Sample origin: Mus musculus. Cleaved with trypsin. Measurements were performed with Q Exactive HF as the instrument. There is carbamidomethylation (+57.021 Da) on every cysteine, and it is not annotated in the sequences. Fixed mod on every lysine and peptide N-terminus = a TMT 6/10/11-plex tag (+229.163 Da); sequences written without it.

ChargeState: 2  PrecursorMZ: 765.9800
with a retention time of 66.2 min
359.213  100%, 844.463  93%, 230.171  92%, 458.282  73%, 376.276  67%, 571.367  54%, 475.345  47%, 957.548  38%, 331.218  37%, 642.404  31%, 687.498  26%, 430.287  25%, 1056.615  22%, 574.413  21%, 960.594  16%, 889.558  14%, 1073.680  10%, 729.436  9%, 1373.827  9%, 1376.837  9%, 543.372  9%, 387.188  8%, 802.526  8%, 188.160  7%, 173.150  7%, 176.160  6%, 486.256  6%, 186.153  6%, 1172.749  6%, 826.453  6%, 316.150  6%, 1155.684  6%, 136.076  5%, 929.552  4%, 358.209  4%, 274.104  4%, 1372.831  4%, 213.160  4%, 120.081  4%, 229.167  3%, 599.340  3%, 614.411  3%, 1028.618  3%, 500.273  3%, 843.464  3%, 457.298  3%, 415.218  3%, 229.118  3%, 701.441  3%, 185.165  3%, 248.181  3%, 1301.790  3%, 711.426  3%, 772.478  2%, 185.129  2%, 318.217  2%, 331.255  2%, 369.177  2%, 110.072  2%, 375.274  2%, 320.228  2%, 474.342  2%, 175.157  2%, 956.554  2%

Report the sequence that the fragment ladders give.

Precursor (2+) at m/z 765.9800: neutral mass 1529.945 Da.

y ions in order from the C-terminus, measured from water plus a proton (19.018):
y1 376.276: +357.258 = K(+229.16)
y2 475.345: +99.069 = V
y3 574.413: +99.068 = V
y4 687.498: +113.085 = L/I
y5 802.526: +115.028 = D
y6 889.558: +87.032 = S
y7 960.594: +71.036 = A
y8 1073.680: +113.086 = L/I
y9 1172.749: +99.069 = V
Mass difference, last y ion to MH+: 358.20 = E with the terminal +229.16

b ladder (N-terminus first), start = proton (1.007):
b1 359.213: +358.206 = E with the terminal +229.16
b2 458.282: +99.069 = V
b3 571.367: +113.085 = L/I
b4 642.404: +71.037 = A
b5 729.436: +87.032 = S
b6 844.463: +115.027 = D
b7 957.548: +113.085 = L/I
b8 1056.615: +99.067 = V
b9 1155.684: +99.069 = V
What remains between the final b ion and the whole peptide (MH+, less water)? 357.26 = K(+229.16)

The peptide matched here is EVLASDLVVK; its mass is calculated as 1529.943 Da. Telling L from I takes more than these masses.

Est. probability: 0.99
Fragment matches:
m/z 185.129: internal LA
m/z 185.165: internal VL-CO
m/z 213.160: internal VL
m/z 229.118: internal DL
m/z 230.171: intact tag
m/z 274.104: internal ASD
m/z 316.150: internal SDL
m/z 331.218: a_1
m/z 359.213: b_1
m/z 376.276: y_1
m/z 387.188: internal LASD
m/z 415.218: internal SDLV
m/z 430.287: a_2
m/z 458.282: b_2
m/z 475.345: y_2
m/z 543.372: a_3
m/z 571.367: b_3
m/z 574.413: y_3
m/z 614.411: a_4
m/z 642.404: b_4
m/z 687.498: y_4
m/z 701.441: a_5
m/z 711.426: b_5-H2O
m/z 729.436: b_5
m/z 802.526: y_5
m/z 826.453: b_6-H2O
m/z 844.463: b_6
m/z 889.558: y_6
m/z 929.552: a_7
m/z 957.548: b_7
m/z 960.594: y_7
m/z 1028.618: a_8
m/z 1056.615: b_8
m/z 1073.680: y_8
m/z 1155.684: b_9
m/z 1172.749: y_9